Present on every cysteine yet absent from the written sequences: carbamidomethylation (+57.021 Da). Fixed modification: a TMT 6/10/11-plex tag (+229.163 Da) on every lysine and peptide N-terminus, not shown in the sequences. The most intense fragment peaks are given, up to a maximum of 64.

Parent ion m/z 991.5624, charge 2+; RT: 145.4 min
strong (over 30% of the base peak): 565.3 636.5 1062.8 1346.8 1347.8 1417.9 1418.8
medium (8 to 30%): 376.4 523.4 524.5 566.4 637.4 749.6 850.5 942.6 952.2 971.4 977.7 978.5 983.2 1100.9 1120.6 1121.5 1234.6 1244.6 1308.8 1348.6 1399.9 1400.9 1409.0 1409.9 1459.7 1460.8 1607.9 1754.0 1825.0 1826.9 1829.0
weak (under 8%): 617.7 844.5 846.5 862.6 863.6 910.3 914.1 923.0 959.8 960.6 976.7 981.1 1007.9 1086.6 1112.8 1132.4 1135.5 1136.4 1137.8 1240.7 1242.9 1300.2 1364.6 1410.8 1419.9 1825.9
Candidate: GYDAPLCNLLLFK, firm, 99%
Modifications: only the fixed ones; Chemical formula: C87[13C]8H150N18[15N]2O23S; Theoretical neutral mass: 1981.1113 Da; Explained intensity: 36%; Cleavages seen: 8 of 12; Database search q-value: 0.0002; Protein match: Long-chain-fatty-acid--CoA ligase 4 (ACSL4, O60488); Measured neutral mass: 1981.110 Da
Annotation: 376.4 [y1] | 523.4 [y2] | 636.5 [y3] | 749.6 [y4] | 862.6 [y5] | 976.7 [y6] | 1417.9 [y10] | 565.3 [b3] | 846.5 [b6] | 1120.6 [b8] | 1459.7 [b11] | 959.8 [y6-NH3] | 1399.9 [y10-H2O] | 1400.9 [y10-NH3] | 978.5 [a7] | 1346.8 [y9 or b10] | 566.4 [b3 13C] | 1121.5 [b8 13C]

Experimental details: Derived from Homo sapiens. Protease for the digest: trypsin. Setup: Orbitrap Fusion Lumos, CID. Expect fragment mass errors of up to 0.5 m/z.